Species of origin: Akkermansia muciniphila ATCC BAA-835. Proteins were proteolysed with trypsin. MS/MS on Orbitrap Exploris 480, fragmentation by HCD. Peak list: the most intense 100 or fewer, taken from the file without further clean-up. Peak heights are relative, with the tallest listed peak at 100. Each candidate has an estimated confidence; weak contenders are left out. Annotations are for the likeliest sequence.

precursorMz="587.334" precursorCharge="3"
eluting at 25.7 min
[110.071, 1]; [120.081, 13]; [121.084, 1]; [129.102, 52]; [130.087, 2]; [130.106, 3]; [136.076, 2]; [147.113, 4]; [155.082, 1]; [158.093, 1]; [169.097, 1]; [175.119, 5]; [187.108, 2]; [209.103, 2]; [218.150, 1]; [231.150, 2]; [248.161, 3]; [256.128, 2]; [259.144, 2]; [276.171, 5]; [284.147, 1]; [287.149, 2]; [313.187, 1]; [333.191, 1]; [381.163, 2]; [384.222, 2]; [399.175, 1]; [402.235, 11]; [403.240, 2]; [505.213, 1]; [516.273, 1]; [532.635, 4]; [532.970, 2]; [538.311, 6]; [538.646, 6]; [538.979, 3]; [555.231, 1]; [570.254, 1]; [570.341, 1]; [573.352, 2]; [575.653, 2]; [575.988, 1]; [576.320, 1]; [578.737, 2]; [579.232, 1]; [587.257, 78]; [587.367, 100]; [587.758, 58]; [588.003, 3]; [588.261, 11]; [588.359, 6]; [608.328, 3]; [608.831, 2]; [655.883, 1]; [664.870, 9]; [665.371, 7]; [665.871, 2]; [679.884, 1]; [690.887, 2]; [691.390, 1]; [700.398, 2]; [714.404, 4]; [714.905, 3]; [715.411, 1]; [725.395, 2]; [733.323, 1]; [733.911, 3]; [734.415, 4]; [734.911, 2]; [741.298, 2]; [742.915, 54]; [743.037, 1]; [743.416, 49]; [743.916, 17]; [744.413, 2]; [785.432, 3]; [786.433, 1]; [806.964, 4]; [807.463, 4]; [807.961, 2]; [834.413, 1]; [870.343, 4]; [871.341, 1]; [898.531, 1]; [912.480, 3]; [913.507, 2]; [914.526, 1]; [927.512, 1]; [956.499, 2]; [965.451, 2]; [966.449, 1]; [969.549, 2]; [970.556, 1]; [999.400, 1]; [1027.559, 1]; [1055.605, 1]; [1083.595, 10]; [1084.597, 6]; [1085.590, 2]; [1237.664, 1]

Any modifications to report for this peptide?
Negative.

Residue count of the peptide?
A total of 16 residues.

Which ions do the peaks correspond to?
147.113 is y1, 248.161 is y2, 402.235 is y4, 516.273 is y5, 700.398 is y7, 912.480 is y9, 608.328 is y11^2, 664.870 is y12^2, 714.404 is y13^2, 742.915 is y14^2, 806.964 is y15^2, 538.311 is y15^3, 276.171 is b2, 333.191 is b3, 679.884 is b12^2, 129.102 is y1-H2O, 130.087 is y1-NH3, 384.222 is y4-H2O, 733.911 is y14-H2O^2, 259.144 is b2-NH3, 158.093 is b3-H2O^2, 155.082 is int(PG), 256.128 is int(PGT), 120.081 is imm F, 121.084 is imm F 13C, 130.106 is y1-H2O 13C, 403.240 is y4 13C, 538.646 is y15^3 13C, 538.979 is y15^3 13C2, 608.831 is y11^2 13C, 665.371 is y12^2 13C, 665.871 is y12^2 13C2, 714.905 is y13^2 13C, 715.411 is y13^2 13C2, 734.415 is y14-H2O^2 13C, 734.911 is y14-H2O^2 13C2, 743.416 is y14^2 13C, 743.916 is y14^2 13C2, 744.413 is y14^2 13C3, 807.463 is y15^2 13C, 807.961 is y15^2 13C2

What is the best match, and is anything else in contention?
FKGVLFRPDIANPGTK
P(correct): 0.99